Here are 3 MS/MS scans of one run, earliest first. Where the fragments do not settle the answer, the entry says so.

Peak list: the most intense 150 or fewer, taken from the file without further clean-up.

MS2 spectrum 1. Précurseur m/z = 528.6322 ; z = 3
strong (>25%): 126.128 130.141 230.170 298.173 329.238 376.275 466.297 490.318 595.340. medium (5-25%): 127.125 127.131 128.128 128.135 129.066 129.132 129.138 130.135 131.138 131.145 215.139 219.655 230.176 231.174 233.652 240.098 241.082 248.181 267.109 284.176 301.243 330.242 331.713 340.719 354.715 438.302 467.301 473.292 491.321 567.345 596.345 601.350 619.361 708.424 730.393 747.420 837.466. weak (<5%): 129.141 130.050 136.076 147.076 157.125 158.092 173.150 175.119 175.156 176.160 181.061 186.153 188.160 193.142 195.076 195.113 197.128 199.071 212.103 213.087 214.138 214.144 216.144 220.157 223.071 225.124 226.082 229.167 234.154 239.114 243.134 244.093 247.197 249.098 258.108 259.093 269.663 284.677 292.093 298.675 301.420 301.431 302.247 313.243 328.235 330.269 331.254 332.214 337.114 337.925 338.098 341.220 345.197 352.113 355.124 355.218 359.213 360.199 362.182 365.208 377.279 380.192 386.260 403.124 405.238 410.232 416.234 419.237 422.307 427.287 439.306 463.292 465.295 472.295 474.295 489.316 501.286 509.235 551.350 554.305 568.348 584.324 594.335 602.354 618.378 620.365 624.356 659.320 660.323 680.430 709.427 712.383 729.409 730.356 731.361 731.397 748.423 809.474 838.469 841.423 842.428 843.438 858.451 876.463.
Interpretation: [TMT6plex]-VHELEQQ[Deamidated]NK[TMT6plex]
Confidence: highly likely
Could also be: [TMT6plex]-VHELEQ[Deamidated]QNK[TMT6plex] [less likely]
The site of the modification is ambiguous.
Fragment ions under the best match: 126.13 reporter | 127.13 reporter | 127.13 reporter | 128.13 reporter | 128.14 reporter | 129.13 reporter | 129.14 reporter | 129.14 reporter | 130.14 reporter | 130.14 reporter | 131.14 reporter | 131.15 reporter | 215.14 internal-EL-CO | 216.14 internal-EL-CO M+1 | 225.12 internal-EL-H2O | 230.17 whole tag | 231.17 whole tag M+1 | 233.65 b2²⁺ | 234.15 b2²⁺ M+1 | 239.11 internal-HE-CO | 240.10 internal-EQ-H2O | 243.13 internal-EL | 244.09 internal-Q[Deamidated]N | 249.10 internal-HE-H2O | 258.11 internal-EQ | 267.11 internal-HE | 298.17 b3²⁺ | 298.68 b3²⁺ M+1 | 301.24 a1 | 302.25 a1 M+1 | 329.24 b1 | 330.24 b1 M+1 | 354.72 b4²⁺ | 355.22 b4²⁺ M+1 | 362.18 internal-HEL-H2O | 376.28 y1 | 377.28 y1 M+1 | 380.19 internal-HEL | 410.23 b5-H2O²⁺ | 419.24 b5²⁺ | 438.30 a2 | 439.31 a2 M+1 | 466.30 b2 | 467.30 b2 M+1 | 473.29 y2-NH3 | 474.30 y2-NH3 M+1 | 490.32 y2 | 491.32 y2 M+1 | 509.24 internal-HELE | 567.35 a3 | 568.35 a3 M+1 | 595.34 b3 | 596.35 b3 M+1 | 601.35 y3-H2O | 602.35 y3-H2O M+1 | 619.36 y3 | 620.37 y3 M+1 | 680.43 a4 | 708.42 b4 | 709.43 b4 M+1 | 729.41 y4-H2O | 730.39 y4-NH3 | 731.40 y4-NH3 M+1 | 747.42 y4 | 748.42 y4 M+1 | 809.47 a5 | 837.47 b5 | 838.47 b5 M+1 | 858.45 y5-H2O | 876.46 y5

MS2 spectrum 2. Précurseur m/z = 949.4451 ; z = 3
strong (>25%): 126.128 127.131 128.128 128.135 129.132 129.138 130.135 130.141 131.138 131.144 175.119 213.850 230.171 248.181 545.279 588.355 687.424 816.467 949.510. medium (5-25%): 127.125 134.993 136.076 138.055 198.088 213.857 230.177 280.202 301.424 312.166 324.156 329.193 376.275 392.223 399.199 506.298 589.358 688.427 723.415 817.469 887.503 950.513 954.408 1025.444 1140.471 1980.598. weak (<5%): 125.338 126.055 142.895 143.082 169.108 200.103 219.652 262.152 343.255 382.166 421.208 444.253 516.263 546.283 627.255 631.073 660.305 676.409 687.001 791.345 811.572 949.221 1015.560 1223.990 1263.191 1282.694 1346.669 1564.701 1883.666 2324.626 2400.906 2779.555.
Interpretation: [TMT6plex]-LSSAVEAQSSTESAQDAYMDGQGQR with an M+1 precursor
Confidence: almost certain
Fragment ions: 126.13 reporter | 127.13 reporter | 127.13 reporter | 128.13 reporter | 128.14 reporter | 129.13 reporter | 129.14 reporter | 130.14 reporter | 130.14 reporter | 131.14 reporter | 131.14 reporter | 136.08 immonium Y | 175.12 y1 | 230.17 whole tag | 343.26 b1 | 545.28 y5 | 546.28 y5 M+1 | 588.36 b4 | 589.36 b4 M+1 | 660.31 y6 | 687.42 b5 | 688.43 b5 M+1 | 791.35 y7 | 816.47 b6 | 817.47 b6 M+1 | 887.50 b7 | 954.41 y8 | 1015.56 b8 | 1025.44 y9 | 1140.47 y10

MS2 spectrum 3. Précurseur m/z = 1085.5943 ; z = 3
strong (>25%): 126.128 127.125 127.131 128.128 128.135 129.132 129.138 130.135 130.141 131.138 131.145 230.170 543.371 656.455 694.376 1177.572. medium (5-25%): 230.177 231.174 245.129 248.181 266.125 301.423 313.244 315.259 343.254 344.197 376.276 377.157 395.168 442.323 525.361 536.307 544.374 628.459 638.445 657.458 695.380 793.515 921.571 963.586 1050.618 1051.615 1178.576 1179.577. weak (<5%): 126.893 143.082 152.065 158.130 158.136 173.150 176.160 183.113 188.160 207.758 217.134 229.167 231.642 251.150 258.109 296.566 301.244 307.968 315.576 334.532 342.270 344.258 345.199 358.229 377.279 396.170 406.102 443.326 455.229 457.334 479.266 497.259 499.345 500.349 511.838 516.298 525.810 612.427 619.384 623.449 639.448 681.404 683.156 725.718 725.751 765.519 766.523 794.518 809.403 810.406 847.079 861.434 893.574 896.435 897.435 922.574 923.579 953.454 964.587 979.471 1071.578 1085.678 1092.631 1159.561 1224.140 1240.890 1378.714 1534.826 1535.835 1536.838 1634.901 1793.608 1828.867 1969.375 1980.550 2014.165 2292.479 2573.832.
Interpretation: [TMT6plex]-IVTIHQEPFVYVK[TMT6plex]PTM[Oxidation]SDGTC[Carbamidomethyl]K[TMT6plex] with an M+1 precursor
Confidence: more likely than not
Could also be: [TMT6plex]-IVTIHQEP[Oxidation]FVYVK[TMT6plex]PTMSDGTC[Carbamidomethyl]K[TMT6plex] with an M+1 precursor [less likely]; [TMT6plex]-IVTIHQEPFVYVK[TMT6plex]P[Oxidation]TMSDGTC[Carbamidomethyl]K[TMT6plex] with an M+1 precursor [less likely]
The site of the modification is ambiguous.
Fragment ions under the best match: 126.13 reporter | 127.13 reporter | 127.13 reporter | 128.13 reporter | 128.14 reporter | 129.13 reporter | 129.14 reporter | 130.14 reporter | 130.14 reporter | 131.14 reporter | 131.15 reporter | 217.13 internal-PF-CO | 230.17 whole tag | 231.17 whole tag M+1 | 245.13 internal-PF | 251.15 internal-IH | 258.11 internal-QE | 266.13 internal-HQ | 315.26 a1 | 343.25 b1 | 344.20 internal-PFV | 344.26 b1 M+1 | 345.20 internal-PFV M+1 | 376.28 y1 | 377.16 internal-HQE-H2O | 377.28 y1 M+1 | 395.17 internal-HQE | 396.17 internal-HQE M+1 | 442.32 b2 | 443.33 b2 M+1 | 457.33 internal-VK[TMT6plex] | 525.36 b3-H2O | 525.81 b7²⁺ | 536.31 y2 | 543.37 b3 | 544.37 b3 M+1 | 628.46 a4 | 638.45 b4-H2O | 639.45 b4-H2O M+1 | 656.46 b4 | 657.46 b4 M+1 | 694.38 y4 | 695.38 y4 M+1 | 765.52 a5 | 766.52 a5 M+1 | 793.52 b5 | 794.52 b5 M+1 | 809.40 y5 | 810.41 y5 M+1 | 893.57 a6 | 896.44 y6 | 897.44 y6 M+1 | 921.57 b6 | 922.57 b6 M+1 | 923.58 b6 M+2 | 963.59 internal-PFVYVK[TMT6plex] | 964.59 internal-PFVYVK[TMT6plex] M+1 | 979.47 y7-CH4SO | 1050.62 b7 | 1051.62 b7 M+1 | 1177.57 y9-CH4SO | 1178.58 y9-CH4SO M+1 | 1179.58 y9-CH4SO M+2 | 1534.83 y10-CH4SO | 1535.84 y10-CH4SO M+1 | 1536.84 y10-CH4SO M+2

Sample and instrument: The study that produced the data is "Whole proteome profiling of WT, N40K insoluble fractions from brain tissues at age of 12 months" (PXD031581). Sample species: Mus musculus. Recorded for this sample: run type: fraction series; material: hippocampus; time: 12 months of age; extract: RIPA-insoluble fraction (8 M urea, 2% SDS); tmt mix: wild type and N40K transgenic; fraction: 29. The proteins underwent trypsin digestion. Run on Q Exactive HF, fragmented with HCD.